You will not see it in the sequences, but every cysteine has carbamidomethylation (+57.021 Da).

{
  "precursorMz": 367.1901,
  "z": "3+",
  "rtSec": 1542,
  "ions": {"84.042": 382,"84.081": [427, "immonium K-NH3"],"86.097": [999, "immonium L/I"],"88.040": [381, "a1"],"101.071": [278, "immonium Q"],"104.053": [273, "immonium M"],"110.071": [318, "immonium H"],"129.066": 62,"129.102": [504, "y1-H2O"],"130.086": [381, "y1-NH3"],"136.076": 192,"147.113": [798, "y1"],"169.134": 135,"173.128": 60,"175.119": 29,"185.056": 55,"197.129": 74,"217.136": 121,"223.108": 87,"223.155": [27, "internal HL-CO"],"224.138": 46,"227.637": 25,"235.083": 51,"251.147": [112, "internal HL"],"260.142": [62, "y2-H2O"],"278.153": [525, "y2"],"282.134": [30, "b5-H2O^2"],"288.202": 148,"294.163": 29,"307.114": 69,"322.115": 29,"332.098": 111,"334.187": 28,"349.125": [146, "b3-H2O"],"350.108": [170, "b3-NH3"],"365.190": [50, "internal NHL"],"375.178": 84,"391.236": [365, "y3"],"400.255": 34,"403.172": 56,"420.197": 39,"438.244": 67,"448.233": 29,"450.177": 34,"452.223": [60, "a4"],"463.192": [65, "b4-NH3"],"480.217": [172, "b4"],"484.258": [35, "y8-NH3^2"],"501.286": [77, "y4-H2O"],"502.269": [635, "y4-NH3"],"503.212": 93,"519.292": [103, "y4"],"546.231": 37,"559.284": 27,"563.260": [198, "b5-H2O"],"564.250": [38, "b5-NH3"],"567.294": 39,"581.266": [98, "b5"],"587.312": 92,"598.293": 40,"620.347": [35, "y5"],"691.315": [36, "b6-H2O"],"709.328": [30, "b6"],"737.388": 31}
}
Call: DNHLTQLMK, probability 0.99
Theoretical neutral mass: 1098.5492 Da
Mass error: -0.6 ppm
Explained intensity: 75%
Cleavages seen: 5 of 8
Neutral mass: 1098.548 Da

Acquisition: Material from Sordaria macrospora was analysed. Recorded for this sample: strain: R19027 (wild type); genotype: wild type; genome: PRJNA391581; material: mycelium; time: 7 days; medium: BMM liquid medium; method: trypsin digestion, pH 8. The protease used was trypsin.